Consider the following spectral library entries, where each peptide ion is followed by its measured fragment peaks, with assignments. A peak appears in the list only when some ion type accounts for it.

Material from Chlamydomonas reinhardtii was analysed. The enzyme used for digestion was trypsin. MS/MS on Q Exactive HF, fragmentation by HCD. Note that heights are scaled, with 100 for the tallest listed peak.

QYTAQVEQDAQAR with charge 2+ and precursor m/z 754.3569
175.118: 36 [y1]; 301.150: 16 [internal-TAQ]; 374.214: 14 [y3]; 376.148: 39 [b3-17]; 445.250: 23 [y4]; 447.186: 26 [b4-17]; 549.267: 78 [y10-18^2]; 560.270: 16 [y5]; 688.331: 31 [y6]; 799.361: 14 [y7-18]
817.377: 100 [y7]; 916.448: 83 [y8]; 1027.477: 15 [y9-17]; 1044.497: 24 [y9]
Match probability: 0.99